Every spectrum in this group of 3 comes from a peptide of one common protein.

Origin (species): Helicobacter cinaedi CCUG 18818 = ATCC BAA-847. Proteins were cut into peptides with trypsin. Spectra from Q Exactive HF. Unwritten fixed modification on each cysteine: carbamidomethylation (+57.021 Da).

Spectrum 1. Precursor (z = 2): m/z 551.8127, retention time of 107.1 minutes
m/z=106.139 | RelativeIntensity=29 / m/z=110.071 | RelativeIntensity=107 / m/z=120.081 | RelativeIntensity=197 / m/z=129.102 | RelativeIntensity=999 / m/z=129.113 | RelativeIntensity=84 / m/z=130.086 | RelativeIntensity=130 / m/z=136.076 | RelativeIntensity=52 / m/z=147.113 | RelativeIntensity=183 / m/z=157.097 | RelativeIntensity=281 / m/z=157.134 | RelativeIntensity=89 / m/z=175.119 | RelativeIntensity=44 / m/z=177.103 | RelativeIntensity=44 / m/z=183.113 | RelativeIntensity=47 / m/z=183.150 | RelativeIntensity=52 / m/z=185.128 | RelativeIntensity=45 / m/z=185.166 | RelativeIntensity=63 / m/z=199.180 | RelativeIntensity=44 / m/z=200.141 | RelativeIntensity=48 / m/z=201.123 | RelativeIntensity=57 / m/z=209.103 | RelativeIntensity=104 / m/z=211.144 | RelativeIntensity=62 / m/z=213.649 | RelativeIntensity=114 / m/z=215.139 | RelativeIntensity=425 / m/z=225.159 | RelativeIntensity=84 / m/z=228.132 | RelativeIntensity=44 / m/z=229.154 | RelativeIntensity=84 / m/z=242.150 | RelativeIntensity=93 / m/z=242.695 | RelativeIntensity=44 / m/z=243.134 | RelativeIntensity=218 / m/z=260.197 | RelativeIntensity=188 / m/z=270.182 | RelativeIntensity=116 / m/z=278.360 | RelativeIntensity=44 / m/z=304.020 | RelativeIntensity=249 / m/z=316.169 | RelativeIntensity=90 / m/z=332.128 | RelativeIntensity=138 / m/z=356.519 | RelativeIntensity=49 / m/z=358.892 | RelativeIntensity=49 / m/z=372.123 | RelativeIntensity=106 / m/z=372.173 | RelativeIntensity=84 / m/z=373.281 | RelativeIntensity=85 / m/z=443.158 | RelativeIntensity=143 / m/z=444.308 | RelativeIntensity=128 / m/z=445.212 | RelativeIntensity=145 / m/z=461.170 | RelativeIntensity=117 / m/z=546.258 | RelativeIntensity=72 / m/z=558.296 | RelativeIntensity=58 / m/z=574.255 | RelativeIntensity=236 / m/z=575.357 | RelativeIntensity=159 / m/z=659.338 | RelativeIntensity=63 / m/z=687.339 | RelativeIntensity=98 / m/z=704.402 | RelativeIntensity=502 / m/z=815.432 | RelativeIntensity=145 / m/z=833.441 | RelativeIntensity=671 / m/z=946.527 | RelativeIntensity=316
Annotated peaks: 147.113 [y1] | 260.197 [y2] | 373.281 [y3] | 575.357 [y5] | 704.402 [y6] | 833.441 [y7] | 946.527 [y8] | 157.097 [b2] | 270.182 [b3] | 130.086 [y1-NH3] | 815.432 [y7-H2O] | 129.102 [a2] | 157.134 [int AL-CO] | 185.128 [int AL] | 215.139 [int LE-CO] | 243.134 [int LE] | 316.169 [int MAL] | 332.128 [int EMA] | 445.212 [int EMAL] | 461.170 [int EEMA]
Top hit: GVLEEMALIK, 99%

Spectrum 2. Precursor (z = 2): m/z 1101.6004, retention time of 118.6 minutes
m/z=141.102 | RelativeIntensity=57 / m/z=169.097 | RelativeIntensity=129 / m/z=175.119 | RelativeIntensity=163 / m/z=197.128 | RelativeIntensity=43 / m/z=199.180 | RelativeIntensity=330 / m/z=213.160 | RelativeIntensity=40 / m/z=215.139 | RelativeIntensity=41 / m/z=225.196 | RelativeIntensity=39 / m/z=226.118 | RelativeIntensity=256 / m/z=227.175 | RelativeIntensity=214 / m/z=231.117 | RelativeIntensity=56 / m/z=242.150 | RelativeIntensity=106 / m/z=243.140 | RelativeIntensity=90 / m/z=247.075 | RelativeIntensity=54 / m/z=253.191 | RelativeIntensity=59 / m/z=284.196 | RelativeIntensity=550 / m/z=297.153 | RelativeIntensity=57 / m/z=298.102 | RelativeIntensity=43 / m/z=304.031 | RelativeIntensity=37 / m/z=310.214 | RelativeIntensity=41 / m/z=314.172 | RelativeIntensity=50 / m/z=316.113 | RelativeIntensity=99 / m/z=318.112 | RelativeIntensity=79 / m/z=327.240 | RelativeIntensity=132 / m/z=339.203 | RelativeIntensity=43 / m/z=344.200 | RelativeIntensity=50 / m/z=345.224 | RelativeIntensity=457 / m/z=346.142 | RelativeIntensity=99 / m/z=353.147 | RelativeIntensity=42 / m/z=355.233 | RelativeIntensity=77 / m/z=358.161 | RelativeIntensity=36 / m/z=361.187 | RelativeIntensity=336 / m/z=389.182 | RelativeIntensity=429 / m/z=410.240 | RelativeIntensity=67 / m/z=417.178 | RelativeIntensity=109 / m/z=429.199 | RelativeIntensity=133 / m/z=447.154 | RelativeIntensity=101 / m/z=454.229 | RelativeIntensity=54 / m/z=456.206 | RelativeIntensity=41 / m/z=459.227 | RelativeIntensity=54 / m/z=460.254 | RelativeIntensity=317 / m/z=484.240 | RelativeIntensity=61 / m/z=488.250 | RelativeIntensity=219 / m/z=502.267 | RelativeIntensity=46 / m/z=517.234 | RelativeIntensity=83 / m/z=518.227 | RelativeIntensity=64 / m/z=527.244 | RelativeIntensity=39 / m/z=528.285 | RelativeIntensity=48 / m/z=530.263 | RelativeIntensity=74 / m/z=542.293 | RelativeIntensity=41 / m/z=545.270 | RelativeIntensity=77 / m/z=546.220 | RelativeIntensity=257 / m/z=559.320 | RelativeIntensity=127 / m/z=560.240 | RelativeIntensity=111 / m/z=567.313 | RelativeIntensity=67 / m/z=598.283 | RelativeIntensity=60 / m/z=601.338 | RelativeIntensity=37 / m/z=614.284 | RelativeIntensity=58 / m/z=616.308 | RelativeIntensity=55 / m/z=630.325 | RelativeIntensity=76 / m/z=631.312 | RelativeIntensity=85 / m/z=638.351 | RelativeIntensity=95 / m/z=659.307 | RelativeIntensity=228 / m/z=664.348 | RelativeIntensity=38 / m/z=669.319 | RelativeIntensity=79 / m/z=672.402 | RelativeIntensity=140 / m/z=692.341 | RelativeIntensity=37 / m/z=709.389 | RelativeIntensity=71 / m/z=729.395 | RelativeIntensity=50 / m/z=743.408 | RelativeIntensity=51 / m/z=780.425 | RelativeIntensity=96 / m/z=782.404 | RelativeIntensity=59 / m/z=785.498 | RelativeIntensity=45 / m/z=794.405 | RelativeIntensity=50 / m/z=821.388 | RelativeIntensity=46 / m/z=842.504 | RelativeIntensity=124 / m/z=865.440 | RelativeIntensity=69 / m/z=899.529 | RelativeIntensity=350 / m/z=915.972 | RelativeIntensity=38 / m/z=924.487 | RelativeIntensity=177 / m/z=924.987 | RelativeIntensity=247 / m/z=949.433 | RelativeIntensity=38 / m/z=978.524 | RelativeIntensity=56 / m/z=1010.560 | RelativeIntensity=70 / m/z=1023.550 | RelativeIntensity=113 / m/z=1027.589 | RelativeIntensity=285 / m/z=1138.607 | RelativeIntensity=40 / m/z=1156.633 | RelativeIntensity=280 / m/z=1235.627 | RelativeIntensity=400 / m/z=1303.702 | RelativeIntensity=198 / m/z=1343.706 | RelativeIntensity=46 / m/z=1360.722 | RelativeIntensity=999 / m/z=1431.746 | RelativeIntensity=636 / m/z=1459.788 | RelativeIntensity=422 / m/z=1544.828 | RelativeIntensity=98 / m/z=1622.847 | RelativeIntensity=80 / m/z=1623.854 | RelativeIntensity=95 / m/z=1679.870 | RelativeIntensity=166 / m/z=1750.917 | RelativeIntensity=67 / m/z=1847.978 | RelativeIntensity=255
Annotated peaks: 175.119 [y1] | 345.224 [y3] | 460.254 [y4] | 559.320 [y5] | 672.402 [y6] | 842.504 [y8] | 899.529 [y9] | 1027.589 [y10] | 1156.633 [y11] | 1303.702 [y12] | 1360.722 [y13] | 1459.788 [y14] | 1622.847 [y15] | 1679.870 [y16] | 1750.917 [y17] | 1847.978 [y18] | 924.487 [y18^2+] | 227.175 [b2] | 284.196 [b3] | 355.233 [b4] | 743.408 [b8] | 542.293 [y5-NH3] | 1010.560 [y10-NH3] | 1343.706 [y13-NH3] | 915.972 [y18-NH3^2+] | 199.180 [a2] | 327.240 [a4] | 141.102 [int AP-CO] | 169.097 [int AP] | 213.160 [int LV] | 226.118 [int GAP] | 242.150 [int IGA] | 297.153 [int GAPA] | 339.203 [int IGAP] | 389.182 [int PAGY] | 488.250 [int PAGYV] | 545.270 [int PAGYVG] | 924.987 [y18^2+ isotope] | 1623.854 [y15 isotope]
Top hit: LIGAPAGYVGFEQGGLLVDAVR, 99%

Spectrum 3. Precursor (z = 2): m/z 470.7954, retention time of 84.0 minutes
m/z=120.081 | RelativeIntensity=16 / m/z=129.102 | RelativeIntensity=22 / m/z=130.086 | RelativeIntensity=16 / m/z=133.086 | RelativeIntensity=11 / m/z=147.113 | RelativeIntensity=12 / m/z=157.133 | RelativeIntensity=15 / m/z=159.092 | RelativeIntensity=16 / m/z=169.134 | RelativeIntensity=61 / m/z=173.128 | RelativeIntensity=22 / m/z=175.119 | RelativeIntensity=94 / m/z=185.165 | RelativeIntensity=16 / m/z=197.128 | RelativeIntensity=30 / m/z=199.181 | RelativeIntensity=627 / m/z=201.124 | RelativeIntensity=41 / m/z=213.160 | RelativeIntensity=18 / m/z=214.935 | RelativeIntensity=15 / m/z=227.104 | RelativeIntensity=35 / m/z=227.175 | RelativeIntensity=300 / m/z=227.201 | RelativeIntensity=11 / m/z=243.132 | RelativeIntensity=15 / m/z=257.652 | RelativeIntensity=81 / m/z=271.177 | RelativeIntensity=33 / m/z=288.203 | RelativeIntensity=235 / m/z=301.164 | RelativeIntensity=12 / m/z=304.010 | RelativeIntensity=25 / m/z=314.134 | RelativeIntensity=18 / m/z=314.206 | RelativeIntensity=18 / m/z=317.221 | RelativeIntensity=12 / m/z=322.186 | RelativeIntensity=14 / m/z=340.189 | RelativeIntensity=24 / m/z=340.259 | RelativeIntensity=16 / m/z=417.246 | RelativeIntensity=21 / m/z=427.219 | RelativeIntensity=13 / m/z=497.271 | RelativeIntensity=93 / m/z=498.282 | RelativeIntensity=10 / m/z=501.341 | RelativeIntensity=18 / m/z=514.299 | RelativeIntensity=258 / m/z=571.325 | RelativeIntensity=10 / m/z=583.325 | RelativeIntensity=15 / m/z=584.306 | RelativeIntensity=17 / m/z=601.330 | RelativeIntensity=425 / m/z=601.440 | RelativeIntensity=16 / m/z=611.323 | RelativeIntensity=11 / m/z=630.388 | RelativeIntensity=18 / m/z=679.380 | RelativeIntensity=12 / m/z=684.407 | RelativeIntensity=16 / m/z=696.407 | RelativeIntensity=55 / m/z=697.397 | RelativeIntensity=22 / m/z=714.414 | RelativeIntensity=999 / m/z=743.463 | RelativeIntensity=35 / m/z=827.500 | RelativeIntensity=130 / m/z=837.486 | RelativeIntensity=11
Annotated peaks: 175.119 [y1] | 288.203 [y2] | 417.246 [y3] | 514.299 [y4] | 257.652 [y4^2+] | 601.330 [y5] | 714.414 [y6] | 827.500 [y7] | 227.175 [b2] | 340.259 [b3] | 271.177 [y2-NH3] | 497.271 [y4-NH3] | 583.325 [y5-H2O] | 584.306 [y5-NH3] | 696.407 [y6-H2O] | 199.181 [a2] | 173.128 [int LS-CO] | 201.124 [int LS] | 227.104 [int PE] | 243.132 [int EL] | 314.134 [int SPE] | 314.206 [int LLS] | 340.189 [int PEL] | 427.219 [int LSPE]
Top hit: LLLSPELR, 99%

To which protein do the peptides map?
Chaperone protein ClpB (clpB, A0AAI8MQ63).

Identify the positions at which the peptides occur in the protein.
GVLEEMALIK (256-265), LIGAPAGYVGFEQGGLLVDAVR (518-539), LLLSPELR (616-623).

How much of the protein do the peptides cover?
Residue count: 40 covered of 750 total (5%).